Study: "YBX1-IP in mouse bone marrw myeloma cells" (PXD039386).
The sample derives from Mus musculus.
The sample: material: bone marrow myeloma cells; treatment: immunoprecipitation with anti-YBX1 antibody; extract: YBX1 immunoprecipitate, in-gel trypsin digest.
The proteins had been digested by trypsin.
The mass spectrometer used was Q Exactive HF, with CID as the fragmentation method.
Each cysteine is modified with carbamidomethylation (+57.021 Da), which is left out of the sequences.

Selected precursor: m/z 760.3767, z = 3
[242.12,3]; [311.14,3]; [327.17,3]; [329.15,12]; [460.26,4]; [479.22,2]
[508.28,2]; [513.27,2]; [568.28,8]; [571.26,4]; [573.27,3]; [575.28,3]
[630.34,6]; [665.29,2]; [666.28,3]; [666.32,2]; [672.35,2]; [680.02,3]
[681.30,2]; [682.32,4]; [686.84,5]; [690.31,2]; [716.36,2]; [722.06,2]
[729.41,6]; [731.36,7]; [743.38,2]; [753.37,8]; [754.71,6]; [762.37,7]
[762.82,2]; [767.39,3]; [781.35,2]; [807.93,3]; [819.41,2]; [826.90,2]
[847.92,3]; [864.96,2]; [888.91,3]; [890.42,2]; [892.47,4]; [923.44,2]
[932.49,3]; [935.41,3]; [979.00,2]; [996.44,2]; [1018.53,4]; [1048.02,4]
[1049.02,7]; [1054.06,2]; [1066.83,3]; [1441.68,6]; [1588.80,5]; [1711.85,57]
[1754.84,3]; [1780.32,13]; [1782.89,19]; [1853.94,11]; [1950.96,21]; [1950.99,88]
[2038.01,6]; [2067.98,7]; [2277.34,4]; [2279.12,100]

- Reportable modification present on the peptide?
  No modification to report.

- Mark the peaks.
  b3	242.12
b4-H2O	311.14
internal SPAA	327.17
b4	329.15
y3	460.26
b6-H2O	479.22
b7	568.28
y9-NH3 2+	573.27
y4	575.28
y11 2+	686.84
y5	690.31
y20 3+	731.36
y12 2+	743.38
parent-NH3 3+	754.71
y14-NH3 2+	847.92
y19 2+	1048.02
y14	1711.85
y15	1782.89
y16	1853.94
y17	1950.99
y18	2038.01
parent	2279.12

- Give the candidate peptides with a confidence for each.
  SPGSPAAPELPIETELDDRER (confidence 0.99)